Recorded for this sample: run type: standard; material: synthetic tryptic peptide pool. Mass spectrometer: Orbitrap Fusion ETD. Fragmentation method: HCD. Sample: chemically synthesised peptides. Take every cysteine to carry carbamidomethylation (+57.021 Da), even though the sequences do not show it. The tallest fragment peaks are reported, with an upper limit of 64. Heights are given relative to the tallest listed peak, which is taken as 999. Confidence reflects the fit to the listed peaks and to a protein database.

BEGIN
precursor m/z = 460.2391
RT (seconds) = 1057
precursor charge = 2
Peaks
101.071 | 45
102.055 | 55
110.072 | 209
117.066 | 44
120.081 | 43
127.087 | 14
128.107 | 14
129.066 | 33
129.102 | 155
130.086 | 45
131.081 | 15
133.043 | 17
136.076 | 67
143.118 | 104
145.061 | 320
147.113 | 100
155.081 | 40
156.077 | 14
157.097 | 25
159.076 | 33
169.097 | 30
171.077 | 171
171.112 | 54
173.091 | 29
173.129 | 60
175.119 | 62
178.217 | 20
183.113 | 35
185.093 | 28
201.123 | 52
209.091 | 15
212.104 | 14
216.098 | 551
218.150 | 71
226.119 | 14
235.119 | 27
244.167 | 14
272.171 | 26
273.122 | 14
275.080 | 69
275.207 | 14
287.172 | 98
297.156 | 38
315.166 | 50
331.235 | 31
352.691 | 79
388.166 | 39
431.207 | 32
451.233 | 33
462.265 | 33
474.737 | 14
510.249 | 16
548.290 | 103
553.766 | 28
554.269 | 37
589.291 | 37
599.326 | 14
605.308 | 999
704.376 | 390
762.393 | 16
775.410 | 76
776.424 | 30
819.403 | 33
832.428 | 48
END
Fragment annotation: {"y(1) +K": 147.113, "y(2) +A": 218.150, "y(3) +L": 331.235, "y(5) +GC": 548.290, "y(6) +G": 605.308, "y(7) +V": 704.376, "y(7)++": 352.691, "y(8) +A": 775.410, "y(9) +G": 832.428, "b(2) +SG": 145.061, "b(3) +A": 216.098, "b(4) +V": 315.166, "y(1)-H2O": 129.102, "y(1)-NH3": 130.086, "y(2)-NH3": 201.123, "b(4)-H2O": 297.156, "a(2)": 117.066, "a(4)": 287.172, "prec-H2O++": 451.233, "internal-GA-CO": 101.071, "internal-GA": 129.066, "internal-AV-CO": 143.118, "internal-VG": 157.097, "internal-AV": 171.112, "internal-GGC": 275.080, "internal-GGCL": 388.166, "imm(C(cam))": 133.043, "y(8) isotope": 776.424}
Candidate peptides:
1) SGAVGGCLAK (0.99)
Matched intensity: 73%
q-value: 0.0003
Specificity: one end was not made by the enzyme
Order not shown by the fragments: G6-C7